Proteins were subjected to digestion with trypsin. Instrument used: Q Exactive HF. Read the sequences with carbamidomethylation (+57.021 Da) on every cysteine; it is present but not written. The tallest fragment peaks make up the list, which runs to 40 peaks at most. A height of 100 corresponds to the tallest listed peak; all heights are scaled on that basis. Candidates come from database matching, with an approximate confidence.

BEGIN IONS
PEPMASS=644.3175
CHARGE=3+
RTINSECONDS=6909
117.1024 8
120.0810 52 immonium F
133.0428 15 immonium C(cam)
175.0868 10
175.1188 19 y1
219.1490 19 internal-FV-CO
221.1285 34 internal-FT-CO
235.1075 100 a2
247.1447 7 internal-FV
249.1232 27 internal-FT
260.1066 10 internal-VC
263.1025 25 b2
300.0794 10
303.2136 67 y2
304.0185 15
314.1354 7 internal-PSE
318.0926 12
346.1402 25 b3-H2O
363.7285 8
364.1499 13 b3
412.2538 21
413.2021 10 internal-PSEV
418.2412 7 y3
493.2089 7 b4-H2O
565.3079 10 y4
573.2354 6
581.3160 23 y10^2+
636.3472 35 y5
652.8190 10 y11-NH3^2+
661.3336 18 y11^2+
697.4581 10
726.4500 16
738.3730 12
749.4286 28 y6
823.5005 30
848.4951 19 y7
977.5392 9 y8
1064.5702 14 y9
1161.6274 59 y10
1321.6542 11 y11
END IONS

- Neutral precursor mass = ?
  In daltons, 1929.931, from (m/z − 1.00728) × 3.

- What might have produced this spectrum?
  DFTFVCPSEVIAFDKR [99%]

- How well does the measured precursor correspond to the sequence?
  The mass error is +0.6 ppm, as the calculated m/z is 644.3171.

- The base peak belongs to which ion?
  m/z 235.1075: a2, the first 2 residues (DF), charge 1+, minus CO.

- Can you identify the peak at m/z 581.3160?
  The ion at m/z 581.3160 is y10^2+, corresponding to the last 10 residues (PSEVIAFDKR), charge 2+.